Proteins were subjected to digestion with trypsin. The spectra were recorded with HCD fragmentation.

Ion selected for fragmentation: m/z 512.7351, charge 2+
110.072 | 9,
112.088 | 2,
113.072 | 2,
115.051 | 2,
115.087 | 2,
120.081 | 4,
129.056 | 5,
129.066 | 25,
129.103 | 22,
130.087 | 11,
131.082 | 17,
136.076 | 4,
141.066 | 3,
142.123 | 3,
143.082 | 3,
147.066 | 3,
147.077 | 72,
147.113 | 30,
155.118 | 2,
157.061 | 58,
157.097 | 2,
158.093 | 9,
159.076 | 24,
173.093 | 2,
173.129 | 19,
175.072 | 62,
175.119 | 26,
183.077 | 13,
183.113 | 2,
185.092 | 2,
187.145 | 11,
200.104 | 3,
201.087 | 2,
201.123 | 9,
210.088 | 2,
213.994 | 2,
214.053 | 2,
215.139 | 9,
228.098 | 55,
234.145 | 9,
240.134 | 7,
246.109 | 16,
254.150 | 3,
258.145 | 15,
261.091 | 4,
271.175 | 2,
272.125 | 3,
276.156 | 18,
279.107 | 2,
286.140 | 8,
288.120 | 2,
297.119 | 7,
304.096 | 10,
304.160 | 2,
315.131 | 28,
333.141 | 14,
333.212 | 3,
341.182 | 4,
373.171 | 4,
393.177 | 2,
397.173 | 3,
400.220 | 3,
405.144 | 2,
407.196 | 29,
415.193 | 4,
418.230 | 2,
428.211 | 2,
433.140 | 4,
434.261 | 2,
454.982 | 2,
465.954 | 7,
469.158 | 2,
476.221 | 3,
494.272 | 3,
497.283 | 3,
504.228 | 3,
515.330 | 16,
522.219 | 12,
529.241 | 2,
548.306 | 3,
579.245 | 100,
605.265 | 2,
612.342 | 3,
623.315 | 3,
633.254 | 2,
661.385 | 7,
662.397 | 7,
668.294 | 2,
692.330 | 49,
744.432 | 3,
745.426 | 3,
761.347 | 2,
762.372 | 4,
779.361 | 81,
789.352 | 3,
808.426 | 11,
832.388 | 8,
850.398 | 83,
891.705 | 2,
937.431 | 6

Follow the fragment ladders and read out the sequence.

Precursor at m/z 512.7351 and 2+, hence neutral mass 1023.456 Da.

y ladder, starting at 19.018 for water plus a proton, read from the C-terminus:
y1 147.113: +128.095 = K
y2 276.156: +129.043 = E
y3 407.196: +131.040 = M
y4 522.219: +115.023 = D
y5 579.245: +57.026 = G
y6 692.330: +113.085 = L/I
y7 779.361: +87.031 = S
y8 850.398: +71.037 = A
y9 937.431: +87.033 = S
Intact peptide (MH+) less the final y ion: 87.03 = S

b series, N-terminal end first, starting from the mass of a proton (1.007):
b2 175.072: +174.065 = perhaps S + S
b3 246.109: +71.037 = A
b4 333.141: +87.032 = S

Matched to SSASIGDMEK, 1023.454 Da calc. Caveat: nothing in these steps tells L from I.

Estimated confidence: 0.99
Interpreted peaks:
  579.245 y5
  850.398 y8
  779.361 y7
  147.077 a2
  175.072 b2
  157.061 b2-H2O
  228.098 b3-H2O
  692.330 y6
  147.113 y1
  407.196 y3
  315.131 b4-H2O
  159.076 internal SA
  129.103 y1-H2O
  173.129 internal SI-CO
  276.156 y2
  131.082 internal SA-CO
  246.109 b3
  258.145 y2-H2O
  333.141 b4
  522.219 y4
  130.087 y1-NH3
  304.096 internal GDM
  201.123 internal SI
  832.388 y8-H2O
  286.140 internal IGD
  937.431 y9
  433.140 internal GDME
  261.091 internal ME
  373.171 internal SIGD
  141.066 internal SA-H2O
  183.113 internal SI-H2O
  761.347 y7-H2O
  428.211 b5-H2O